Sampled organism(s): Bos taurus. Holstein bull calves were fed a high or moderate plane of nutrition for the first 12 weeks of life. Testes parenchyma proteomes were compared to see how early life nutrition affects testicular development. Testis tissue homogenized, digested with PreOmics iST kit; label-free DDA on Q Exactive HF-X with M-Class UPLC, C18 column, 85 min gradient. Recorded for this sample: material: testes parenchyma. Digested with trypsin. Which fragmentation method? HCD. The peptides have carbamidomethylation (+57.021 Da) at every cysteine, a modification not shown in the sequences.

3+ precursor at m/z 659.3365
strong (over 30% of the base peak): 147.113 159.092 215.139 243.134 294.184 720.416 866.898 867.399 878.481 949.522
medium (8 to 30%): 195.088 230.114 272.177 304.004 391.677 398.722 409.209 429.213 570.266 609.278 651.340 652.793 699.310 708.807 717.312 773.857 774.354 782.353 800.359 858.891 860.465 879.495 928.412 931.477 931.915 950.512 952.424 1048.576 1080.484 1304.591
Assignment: GHVFEETQVAGTPMFVVK
Probability: 99%
Modifications: none
Chemical formula: C90H138N22O26S
Precursor mass error: +0.2 ppm
Matched intensity: 33%
Cleavages seen: 9 of 17
Assigned peaks:
| m/z | ion |
|---|---|
| 147.113 | y1 |
| 195.088 | b2 |
| 230.114 | int. AGT |
| 391.677 | b7-H2O(2+) |
| 570.266 | b5 |
| 699.310 | b6 |
| 720.416 | y6 |
| 782.353 | b7-H2O |
| 800.359 | b7 |
| 860.465 | y8-H2O |
| 878.481 | y8 |
| 928.412 | b8 |
| 949.522 | y9 |
| 1048.576 | y10 |
Another precursor seems to contribute: IEWLESHQDADIEDFK, 3+, precursor 658.97. Ions: b2 243.134, y3 409.209, b3 429.213, y5 651.340, y8 952.424, y9 1080.484